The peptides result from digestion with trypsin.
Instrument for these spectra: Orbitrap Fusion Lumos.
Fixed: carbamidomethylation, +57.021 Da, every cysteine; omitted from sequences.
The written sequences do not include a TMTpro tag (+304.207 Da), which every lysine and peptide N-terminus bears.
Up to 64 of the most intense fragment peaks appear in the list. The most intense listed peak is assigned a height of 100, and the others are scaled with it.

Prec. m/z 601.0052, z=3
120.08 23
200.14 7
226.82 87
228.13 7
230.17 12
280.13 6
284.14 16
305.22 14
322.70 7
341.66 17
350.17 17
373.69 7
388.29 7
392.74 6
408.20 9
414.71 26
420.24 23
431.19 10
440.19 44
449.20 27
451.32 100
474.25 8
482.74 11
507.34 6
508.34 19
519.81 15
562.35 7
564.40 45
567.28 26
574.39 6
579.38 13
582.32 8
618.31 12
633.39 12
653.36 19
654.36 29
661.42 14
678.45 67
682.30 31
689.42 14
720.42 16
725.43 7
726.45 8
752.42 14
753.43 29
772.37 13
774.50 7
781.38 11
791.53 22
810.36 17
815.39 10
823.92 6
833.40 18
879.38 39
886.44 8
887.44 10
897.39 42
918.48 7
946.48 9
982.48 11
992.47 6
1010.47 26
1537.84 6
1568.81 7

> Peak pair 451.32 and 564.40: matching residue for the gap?
For a gap of 113.08, the match is leucine or isoleucine (L/I), with residue mass 113.08.

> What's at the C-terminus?
The residue is lysine (K).

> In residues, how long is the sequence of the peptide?
10 residues long.

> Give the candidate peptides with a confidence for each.
  DM[+15.9949]DQSLINLK (99%)

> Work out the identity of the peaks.
- 451.32: y1
- 678.45: y3
- 564.40: y2
- 897.39: b5
- 879.38: b5-H2O
- 682.30: b3
- 1010.47: b6
- 567.28: b2
- 420.24: b1
- 791.53: y4
- 833.40: b5-CH4SO
- 810.36: b4
- 661.42: y3-NH3
- 305.22: cleaved tag
- 618.31: b3-CH4SO
- 982.48: a6
- 946.48: b6-CH4SO
- 774.50: y4-NH3
- 992.47: b6-H2O

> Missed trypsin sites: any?
None were missed.